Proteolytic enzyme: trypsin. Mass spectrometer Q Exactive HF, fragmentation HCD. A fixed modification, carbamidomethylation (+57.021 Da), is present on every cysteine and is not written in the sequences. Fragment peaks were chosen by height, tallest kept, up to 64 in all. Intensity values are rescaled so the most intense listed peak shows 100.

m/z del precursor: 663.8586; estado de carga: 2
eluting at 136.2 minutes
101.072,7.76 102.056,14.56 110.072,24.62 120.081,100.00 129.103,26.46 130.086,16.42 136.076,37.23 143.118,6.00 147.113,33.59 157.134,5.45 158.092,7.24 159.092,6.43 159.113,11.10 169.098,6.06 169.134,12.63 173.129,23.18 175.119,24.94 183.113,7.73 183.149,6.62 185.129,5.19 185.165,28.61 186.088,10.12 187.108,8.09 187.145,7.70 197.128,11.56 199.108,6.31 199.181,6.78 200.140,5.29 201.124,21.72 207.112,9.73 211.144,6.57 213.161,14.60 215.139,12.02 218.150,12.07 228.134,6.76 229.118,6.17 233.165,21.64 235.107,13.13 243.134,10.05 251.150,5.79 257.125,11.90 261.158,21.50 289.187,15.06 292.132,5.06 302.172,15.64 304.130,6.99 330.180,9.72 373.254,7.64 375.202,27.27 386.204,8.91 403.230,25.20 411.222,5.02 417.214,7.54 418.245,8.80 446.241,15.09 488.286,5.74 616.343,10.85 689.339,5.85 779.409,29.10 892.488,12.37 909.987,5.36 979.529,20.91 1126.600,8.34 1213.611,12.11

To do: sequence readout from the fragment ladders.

The precursor, m/z 663.8586 with charge state 2+, has neutral mass 1325.703 Da.

Series: y; read from: C-terminus; start: water plus a proton (19.018):
y1 175.119: +156.101 = R
y3 373.254: +198.135 = maybe V + V
y4 488.286: +115.032 = D
y5 616.343: +128.057 = Q
y6 779.409: +163.066 = Y
y7 892.488: +113.079 = L/I
y8 979.529: +87.041 = S
y9 1126.600: +147.071 = F
The whole peptide (MH+) lies 200.11 above the last y ion, matching a mass that would fit L/I + S, or T + V

Combined: <200.11>FSLYQD<198.135>R. These steps give only the mass of each gap. L is written for L/I.

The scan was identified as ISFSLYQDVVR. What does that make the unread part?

Gap 200.11 -> IS (200.116)
Gap 198.135 -> VV (198.137)
Its calculated mass is 1325.698 Da, and the precursor gives 1325.703.

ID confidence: 0.99
Explained peaks:
101.072 → Q immonium
120.081 → F immonium
136.076 → Y immonium
158.092 → y1-NH3+
173.129 → a2+
175.119 → y1+
183.113 → b2-H2O+
201.124 → b2+
330.180 → b3-H2O+
373.254 → y3+
417.214 → b4-H2O+
488.286 → y4+
616.343 → y5+
779.409 → y6+
892.488 → y7+
979.529 → y8+
1126.600 → y9+
1213.611 → y10+